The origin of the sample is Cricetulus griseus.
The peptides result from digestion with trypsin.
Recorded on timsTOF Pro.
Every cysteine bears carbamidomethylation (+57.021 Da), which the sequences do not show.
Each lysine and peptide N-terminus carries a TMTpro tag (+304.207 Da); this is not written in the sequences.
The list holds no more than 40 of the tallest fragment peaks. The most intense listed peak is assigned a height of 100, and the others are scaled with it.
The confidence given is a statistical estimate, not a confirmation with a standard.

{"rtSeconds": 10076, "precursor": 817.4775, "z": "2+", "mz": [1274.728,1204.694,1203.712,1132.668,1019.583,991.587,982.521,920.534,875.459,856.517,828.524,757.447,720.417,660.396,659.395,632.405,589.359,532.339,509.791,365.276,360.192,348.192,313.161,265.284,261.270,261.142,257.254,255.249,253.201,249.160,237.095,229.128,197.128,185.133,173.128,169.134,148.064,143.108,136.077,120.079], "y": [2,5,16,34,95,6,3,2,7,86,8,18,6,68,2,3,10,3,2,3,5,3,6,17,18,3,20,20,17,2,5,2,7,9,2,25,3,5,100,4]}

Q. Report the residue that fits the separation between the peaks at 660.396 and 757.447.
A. gap=97.051; residue=proline (P); residue mass=97.053

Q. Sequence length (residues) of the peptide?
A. Its length is 14 residues.

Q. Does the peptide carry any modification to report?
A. No, nothing to report.

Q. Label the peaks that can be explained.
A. 261.14 [y2+ +LE], 532.34 [b3+ +VGA], 589.36 [b4+ +G], 660.40 [b5+ +A], 757.45 [b6+ +P], 856.52 [b7+ +V], 1019.58 [b8+ +Y], 1132.67 [b9+ +L], 1203.71 [b10+ +A], 1274.73 [b11+ +A], 632.41 [a5+], 828.52 [a7+], 991.59 [a8+], 169.13 [int. PV-CO], 197.13 [int. PV], 348.19 [int. YLA], 360.19 [int. PVY], 136.08 [Y immonium]

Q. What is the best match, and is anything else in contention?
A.
- VGAGAPVYLAAVLE 99%

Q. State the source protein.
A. Histone H2A type 1 (I79_008702, G3HDT6), residues 44 to 57; it is shared, with other genes numbering 15.